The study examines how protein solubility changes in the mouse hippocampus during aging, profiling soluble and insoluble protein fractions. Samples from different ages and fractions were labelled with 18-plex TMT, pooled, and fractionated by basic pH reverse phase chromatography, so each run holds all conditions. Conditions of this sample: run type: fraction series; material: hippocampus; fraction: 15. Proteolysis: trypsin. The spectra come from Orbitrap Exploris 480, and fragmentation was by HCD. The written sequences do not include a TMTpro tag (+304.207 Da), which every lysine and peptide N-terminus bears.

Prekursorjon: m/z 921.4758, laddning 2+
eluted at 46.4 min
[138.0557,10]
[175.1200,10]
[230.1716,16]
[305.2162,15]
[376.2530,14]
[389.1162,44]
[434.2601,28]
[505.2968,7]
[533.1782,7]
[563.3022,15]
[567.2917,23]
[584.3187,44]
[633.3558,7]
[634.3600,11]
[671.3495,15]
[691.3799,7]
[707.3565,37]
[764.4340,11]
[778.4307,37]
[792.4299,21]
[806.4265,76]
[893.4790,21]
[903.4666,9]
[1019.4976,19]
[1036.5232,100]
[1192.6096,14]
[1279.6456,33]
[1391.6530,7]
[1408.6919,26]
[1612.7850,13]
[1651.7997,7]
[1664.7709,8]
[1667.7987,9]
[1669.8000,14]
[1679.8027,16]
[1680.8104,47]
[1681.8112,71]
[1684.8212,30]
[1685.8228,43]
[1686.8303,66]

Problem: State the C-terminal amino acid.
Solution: Arginine (R).

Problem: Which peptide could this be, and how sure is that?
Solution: EESGVPGPNSPPTNR
Probability correct: 99%

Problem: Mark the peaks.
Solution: {"y1": 175.1200, "tag ion": 305.2162, "b1": 434.2601, "b2": 563.3022, "y5-NH3": 567.2917, "y5": 584.3187, "y6": 671.3495, "b4": 707.3565, "a5": 778.4307, "b5": 806.4265, "y10-NH3": 1019.4976, "y10": 1036.5232, "y12": 1192.6096, "y13": 1279.6456, "y14-NH3": 1391.6530, "y14": 1408.6919}

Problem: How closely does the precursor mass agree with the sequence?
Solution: We calculate m/z 921.4693, so the error is +7.1 ppm.